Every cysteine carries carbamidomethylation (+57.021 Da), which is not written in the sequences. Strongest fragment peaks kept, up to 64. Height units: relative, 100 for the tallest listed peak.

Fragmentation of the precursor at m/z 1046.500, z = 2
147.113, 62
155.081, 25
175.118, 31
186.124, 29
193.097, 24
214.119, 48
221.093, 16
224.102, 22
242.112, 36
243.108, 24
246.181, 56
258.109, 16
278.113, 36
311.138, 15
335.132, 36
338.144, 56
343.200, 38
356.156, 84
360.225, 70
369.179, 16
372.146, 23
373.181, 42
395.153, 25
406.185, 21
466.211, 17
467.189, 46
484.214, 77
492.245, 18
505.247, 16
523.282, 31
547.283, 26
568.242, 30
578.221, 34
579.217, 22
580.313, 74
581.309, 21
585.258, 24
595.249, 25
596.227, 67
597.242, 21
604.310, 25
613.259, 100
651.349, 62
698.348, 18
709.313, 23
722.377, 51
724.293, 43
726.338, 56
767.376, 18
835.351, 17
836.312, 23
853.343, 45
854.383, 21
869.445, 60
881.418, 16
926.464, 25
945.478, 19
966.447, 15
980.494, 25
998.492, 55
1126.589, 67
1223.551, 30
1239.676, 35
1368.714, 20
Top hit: [Gln->pyro-Glu]-QEPGSNQEIKEFAAGYNVK
Estimated probability: 99%
Formula: C92H138N24O32
Monoisotopic mass: 2090.9909 Da
Cleavages seen: 15 of 18
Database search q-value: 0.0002
Neutral mass: 2090.985 Da
Order not shown by the fragments: Q1-E2, P3-G4, S5-N6
Peaks accounted for: 147.11 y1 +K, 246.18 y2 +V, 360.23 y3 +N, 523.28 y4 +Y, 580.31 y5 +G, 651.35 y6 +A, 722.38 y7 +A, 869.45 y8 +F, 998.49 y9 +E, 1126.59 y10 +K, 1239.68 y11 +I, 1368.71 y12 +E, 926.46 y17++, 395.15 b4, 596.23 b6 +SN, 724.29 b7 +Q, 853.34 b8 +E, 1223.55 b11 +IKE, 343.20 y3-NH3, 980.49 y9-H2O, 578.22 b6-H2O, 836.31 b8-NH3, 155.08 int PG, 186.12 int NV-CO, 193.10 int GY-CO, 214.12 int NV, 221.09 int GY, 224.10 int PGS-H2O, 242.11 int PGS, 243.11 int NQ, 258.11 int QE, 278.11 int YN, 335.13 int GYN, 356.16 int PGSN, 484.21 int PGSNQ, 613.26 int PGSNQE

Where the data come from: This sample is of Mus musculus origin. Proteins were digested with trypsin. Acquired on LTQ Orbitrap Velos with HCD.